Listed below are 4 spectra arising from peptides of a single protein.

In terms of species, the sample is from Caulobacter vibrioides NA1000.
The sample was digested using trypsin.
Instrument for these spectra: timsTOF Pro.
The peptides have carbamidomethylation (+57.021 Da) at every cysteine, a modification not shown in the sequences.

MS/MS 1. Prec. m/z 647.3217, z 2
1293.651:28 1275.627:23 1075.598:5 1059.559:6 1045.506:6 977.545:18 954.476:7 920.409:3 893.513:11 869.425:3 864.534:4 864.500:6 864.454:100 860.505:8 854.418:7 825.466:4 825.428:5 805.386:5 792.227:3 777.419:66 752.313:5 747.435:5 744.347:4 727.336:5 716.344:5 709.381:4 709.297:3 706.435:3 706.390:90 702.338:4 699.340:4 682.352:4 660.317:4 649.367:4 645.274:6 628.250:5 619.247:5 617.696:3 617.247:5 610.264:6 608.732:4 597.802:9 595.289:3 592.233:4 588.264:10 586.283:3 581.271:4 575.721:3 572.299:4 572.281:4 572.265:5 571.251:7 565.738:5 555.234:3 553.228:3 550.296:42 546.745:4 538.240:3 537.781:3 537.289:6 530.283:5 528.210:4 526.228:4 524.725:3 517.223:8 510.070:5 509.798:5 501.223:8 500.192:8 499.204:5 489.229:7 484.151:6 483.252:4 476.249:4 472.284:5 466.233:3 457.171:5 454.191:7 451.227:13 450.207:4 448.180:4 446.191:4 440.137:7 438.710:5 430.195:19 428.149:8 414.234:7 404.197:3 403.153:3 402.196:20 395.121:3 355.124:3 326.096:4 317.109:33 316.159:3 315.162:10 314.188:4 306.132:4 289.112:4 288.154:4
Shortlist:
- SDNLSAGVVFQ[Deamidated]R - 0.98
Ion assignments: 289.112 [a3+]; 315.162 [internal NLS]; 317.109 [b3+]; 402.196 [a4+]; 430.195 [b4+]; 451.227 [y3+]; 489.229 [a5+]; 500.192 [b5-NH3+]; 517.223 [b5+]; 537.289 [y10-H2O++]; 537.781 [y10-NH3++]; 550.296 [y4+]; 588.264 [b6+]; 595.289 [y11-NH3++]; 628.250 [b7-NH3+]; 645.274 [b7+]; 649.367 [y5+]; 706.390 [y6+]; 727.336 [b8-NH3+]; 744.347 [b8+]; 777.419 [y7+]; 864.454 [y8+]; 977.545 [y9+]

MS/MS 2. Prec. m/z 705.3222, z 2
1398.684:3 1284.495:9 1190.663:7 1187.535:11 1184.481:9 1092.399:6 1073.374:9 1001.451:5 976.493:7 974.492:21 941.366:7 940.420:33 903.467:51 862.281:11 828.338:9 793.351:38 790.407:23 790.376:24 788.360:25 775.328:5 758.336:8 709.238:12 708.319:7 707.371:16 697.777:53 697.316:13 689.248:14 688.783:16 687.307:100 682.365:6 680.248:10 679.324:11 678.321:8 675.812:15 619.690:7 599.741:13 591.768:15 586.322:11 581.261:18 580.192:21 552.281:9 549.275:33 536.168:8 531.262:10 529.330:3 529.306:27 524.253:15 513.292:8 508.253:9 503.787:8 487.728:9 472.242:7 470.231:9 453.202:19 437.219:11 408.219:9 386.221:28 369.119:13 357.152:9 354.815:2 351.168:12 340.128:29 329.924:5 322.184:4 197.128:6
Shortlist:
- GANNLFDEYPNR - 0.99
Ion assignments: 340.128 [b4-NH3+]; 357.152 [b4+]; 386.221 [y3+]; 453.202 [b5-NH3+]; 470.231 [b5+]; 549.275 [y4+]; 678.321 [y5+]; 775.328 [y6-H2O+]; 793.351 [y6+]; 940.420 [y7+]

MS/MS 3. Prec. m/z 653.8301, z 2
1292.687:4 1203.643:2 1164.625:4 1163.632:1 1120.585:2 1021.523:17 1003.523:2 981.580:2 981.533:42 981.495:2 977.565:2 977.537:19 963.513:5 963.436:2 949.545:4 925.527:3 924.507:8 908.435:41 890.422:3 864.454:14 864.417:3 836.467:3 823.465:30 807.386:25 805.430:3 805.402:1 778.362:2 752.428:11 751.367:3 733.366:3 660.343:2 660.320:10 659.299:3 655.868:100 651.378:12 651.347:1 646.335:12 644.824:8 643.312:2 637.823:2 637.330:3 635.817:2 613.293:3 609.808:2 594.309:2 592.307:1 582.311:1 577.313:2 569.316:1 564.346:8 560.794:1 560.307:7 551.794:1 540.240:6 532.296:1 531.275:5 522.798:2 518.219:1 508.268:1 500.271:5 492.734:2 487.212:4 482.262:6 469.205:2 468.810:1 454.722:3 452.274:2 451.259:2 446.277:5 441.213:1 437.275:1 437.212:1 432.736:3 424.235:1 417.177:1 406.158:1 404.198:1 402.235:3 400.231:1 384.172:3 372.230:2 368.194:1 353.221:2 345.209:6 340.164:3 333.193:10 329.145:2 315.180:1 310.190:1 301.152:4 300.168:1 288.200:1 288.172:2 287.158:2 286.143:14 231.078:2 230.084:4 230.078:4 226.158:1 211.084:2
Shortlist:
- AN[Deamidated]VLTFEEGTPK - 0.98
Ion assignments: 286.143 [b3+]; 345.209 [y3+]; 402.235 [y4+]; 404.198 [y7++]; 406.158 [internal FEE]; 454.722 [y8++]; 482.262 [b5-H2O+]; 500.271 [b5+]; 531.275 [y5+]; 551.794 [y10-H2O++]; 560.794 [y10++]; 644.824 [precursor-H2O++]; 660.320 [y6+]; 807.386 [y7+]; 890.422 [y8-H2O+]; 908.435 [y8+]; 1003.523 [y9-H2O+]; 1021.523 [y9+]; 1120.585 [y10+]

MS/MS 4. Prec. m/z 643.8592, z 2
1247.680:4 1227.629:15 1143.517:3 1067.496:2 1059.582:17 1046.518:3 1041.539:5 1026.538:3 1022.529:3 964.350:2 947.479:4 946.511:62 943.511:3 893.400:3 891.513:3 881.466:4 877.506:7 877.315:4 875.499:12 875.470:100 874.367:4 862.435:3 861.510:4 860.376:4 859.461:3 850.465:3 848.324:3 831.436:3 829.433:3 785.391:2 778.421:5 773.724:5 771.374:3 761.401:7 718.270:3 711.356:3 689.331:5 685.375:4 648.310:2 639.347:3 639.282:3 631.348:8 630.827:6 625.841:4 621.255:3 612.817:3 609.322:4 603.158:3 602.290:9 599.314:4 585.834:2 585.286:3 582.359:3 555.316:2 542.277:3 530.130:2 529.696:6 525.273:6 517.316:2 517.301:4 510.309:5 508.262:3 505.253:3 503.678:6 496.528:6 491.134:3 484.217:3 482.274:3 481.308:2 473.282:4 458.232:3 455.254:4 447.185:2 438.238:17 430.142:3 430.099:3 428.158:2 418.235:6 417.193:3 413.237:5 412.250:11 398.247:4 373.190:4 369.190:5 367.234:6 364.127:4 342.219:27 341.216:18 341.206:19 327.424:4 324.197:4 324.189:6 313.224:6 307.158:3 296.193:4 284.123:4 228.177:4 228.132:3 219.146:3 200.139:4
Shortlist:
- NLLAPFNVTAAR - 0.99
Ion assignments: 200.139 [a2+]; 228.132 [b2+]; 313.224 [a3+]; 324.189 [b3-NH3+]; 341.216 [b3+]; 412.250 [b4+]; 418.235 [y4+]; 438.238 [y8++]; 517.316 [y5+]; 631.348 [y6+]; 639.347 [b6-NH3+]; 761.401 [y7-NH3+]; 778.421 [y7+]; 875.470 [y8+]; 946.511 [y9+]; 1059.582 [y10+]

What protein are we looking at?
TonB-dependent outer membrane receptor (CCNA_01738, A0A0H3C848).

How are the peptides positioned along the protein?
SDNLSAGVVFQR (564-575), NLLAPFNVTAAR (614-625), ANVLTFEEGTPK (689-700), GANNLFDEYPNR (764-775).

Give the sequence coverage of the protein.
48 of 809 residues; coverage 6%.